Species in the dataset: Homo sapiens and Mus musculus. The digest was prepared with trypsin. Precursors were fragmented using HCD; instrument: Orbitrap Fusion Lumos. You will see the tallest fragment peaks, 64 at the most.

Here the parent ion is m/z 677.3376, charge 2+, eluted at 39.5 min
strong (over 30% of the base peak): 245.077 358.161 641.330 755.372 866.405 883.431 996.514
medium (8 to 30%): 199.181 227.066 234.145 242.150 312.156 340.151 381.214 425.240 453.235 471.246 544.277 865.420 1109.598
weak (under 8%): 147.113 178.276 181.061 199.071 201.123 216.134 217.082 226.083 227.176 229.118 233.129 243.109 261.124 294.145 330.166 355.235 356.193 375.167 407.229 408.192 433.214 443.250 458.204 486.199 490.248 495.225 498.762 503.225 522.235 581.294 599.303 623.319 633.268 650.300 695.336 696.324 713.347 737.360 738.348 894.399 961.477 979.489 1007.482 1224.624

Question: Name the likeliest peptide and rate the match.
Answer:
1. EDLLQNPYFSK (99%)

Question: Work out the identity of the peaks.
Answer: 147.113 = y1 | 199.181 = internal LL-CO | 201.123 = internal DL-CO | 216.134 = y2-H2O | 217.082 = a2 | 227.066 = b2-H2O | 227.176 = internal LL | 229.118 = internal DL | 233.129 = internal PY-CO | 234.145 = y2 | 242.150 = internal LQ | 243.109 = internal QN | 245.077 = b2 | 261.124 = internal PY | 330.166 = a3 | 340.151 = b3-H2O | 355.235 = internal LLQ | 356.193 = internal LQN | 358.161 = b3 | 375.167 = internal NPY | 381.214 = y3 | 408.192 = internal PYF | 433.214 = y7-H2O++ | 443.250 = a4 | 453.235 = b4-H2O | 471.246 = b4 | 490.248 = y8-NH3++ | 495.225 = internal PYFS | 498.762 = y8++ | 503.225 = internal QNPY | 522.235 = internal NPYF | 544.277 = y4 | 581.294 = b5-H2O | 599.303 = b5 | 623.319 = y5-H2O | 641.330 = y5 | 695.336 = b6-H2O | 696.324 = b6-NH3 | 713.347 = b6 | 737.360 = y6-H2O | 738.348 = y6-NH3 | 755.372 = y6 | 865.420 = y7-H2O | 866.405 = y7-NH3 | 883.431 = y7 | 979.489 = y8-NH3 | 996.514 = y8 | 1109.598 = y9 | 1224.624 = y10

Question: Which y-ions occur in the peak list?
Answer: y1, y2, y3, y4, y5, y6, y7, y8, y9 and y10.